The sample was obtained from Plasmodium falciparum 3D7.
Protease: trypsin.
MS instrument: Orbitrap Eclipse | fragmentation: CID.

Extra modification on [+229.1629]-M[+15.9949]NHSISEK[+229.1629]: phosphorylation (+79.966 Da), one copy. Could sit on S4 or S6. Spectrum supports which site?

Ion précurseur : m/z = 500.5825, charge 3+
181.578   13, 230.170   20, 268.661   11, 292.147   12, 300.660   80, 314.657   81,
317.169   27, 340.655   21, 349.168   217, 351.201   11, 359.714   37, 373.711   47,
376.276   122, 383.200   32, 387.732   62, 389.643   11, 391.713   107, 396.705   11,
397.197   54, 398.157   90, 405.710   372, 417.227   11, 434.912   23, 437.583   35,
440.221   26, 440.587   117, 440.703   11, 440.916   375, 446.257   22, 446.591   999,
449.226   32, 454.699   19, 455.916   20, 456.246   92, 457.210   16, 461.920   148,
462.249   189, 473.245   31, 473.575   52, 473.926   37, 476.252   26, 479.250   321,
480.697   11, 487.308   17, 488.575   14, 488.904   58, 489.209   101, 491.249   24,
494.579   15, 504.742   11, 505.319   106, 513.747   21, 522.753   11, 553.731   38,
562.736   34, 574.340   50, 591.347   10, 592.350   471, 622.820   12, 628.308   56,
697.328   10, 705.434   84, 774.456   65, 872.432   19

It sits on S4: [+229.1629]-M[+15.9949]NHS[+79.9663]ISEK[+229.1629]. ion(s): b(4)++ at 398.157, y(3) at 592.350 and y(4) at 705.434 | fits: S4 | does not fit: S6.

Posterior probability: 99%
Identified fragments:
y(1) 376.276
y(2) 505.319
y(3) 592.350
y(4) 705.434
y(5) 872.432
b(2) 491.249
b(3) 628.308
b(3)++ 314.657
b(4)++ 398.157
b(5)++ 454.699
b(7)++ 562.736
y(2)-H2O 487.308
y(3)-H2O 574.340
y(5)-H3PO4 774.456
y(5)-H3PO4++ 387.732
b(4)-H3PO4 697.328
b(4)-H3PO4++ 349.168
b(4)-NH3++ 389.643
b(5)-H3PO4++ 405.710
b(6)-H3PO4++ 449.226
b(6)-H2O++ 489.209
b(7)-H3PO4++ 513.747
b(7)-H2O++ 553.731
parent-CH4SO+++ 479.250
parent-H2O+++ 494.579
intact tag 230.170